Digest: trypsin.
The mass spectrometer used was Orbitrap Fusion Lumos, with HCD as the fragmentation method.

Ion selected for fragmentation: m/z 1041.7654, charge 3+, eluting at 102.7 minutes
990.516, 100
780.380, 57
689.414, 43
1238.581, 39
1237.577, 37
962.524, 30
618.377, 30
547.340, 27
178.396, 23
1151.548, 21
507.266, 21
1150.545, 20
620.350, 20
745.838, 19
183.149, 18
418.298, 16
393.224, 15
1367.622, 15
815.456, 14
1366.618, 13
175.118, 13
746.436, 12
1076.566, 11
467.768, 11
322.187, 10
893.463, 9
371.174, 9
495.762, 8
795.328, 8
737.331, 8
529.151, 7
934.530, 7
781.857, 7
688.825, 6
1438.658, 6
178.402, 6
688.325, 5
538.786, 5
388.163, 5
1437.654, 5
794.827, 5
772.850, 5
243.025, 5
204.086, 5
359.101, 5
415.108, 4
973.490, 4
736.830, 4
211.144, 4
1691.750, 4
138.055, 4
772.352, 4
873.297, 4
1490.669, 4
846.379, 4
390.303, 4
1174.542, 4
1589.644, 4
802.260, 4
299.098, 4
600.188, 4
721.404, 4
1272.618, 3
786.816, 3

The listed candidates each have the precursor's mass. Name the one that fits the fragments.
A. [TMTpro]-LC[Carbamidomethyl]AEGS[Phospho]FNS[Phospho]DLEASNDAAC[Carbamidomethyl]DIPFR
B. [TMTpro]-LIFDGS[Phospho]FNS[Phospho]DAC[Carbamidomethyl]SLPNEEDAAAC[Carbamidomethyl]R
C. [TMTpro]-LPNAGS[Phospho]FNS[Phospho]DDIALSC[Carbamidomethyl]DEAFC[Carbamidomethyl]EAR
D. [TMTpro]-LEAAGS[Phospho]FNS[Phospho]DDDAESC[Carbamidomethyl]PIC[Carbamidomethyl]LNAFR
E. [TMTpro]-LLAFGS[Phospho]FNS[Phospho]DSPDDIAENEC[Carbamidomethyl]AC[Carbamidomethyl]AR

Option D.

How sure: 99%
Peak identities:
- y1, 175.118
- internal PI-CO, 183.149
- internal PI, 211.144
- y2, 322.187
- internal C[Carbamidomethyl]PI, 371.174
- internal C[Carbamidomethyl]LN, 388.163
- a1, 390.303
- y3, 393.224
- b1, 418.298
- y8^2, 495.762
- y4, 507.266
- b2, 547.340
- b3, 618.377
- y5, 620.350
- b4, 689.414
- b5, 746.436
- y6, 780.380
- b6-H3PO4, 815.456
- y7, 893.463
- b7-H3PO4, 962.524
- y8-NH3, 973.490
- y8, 990.516
- b8-H3PO4, 1076.566
- y9, 1150.545
- y9+i, 1151.548
- b8, 1174.542
- y10, 1237.577
- y10+i, 1238.581
- y11, 1366.618
- y11+i, 1367.622
- y12, 1437.654
- y12+i, 1438.658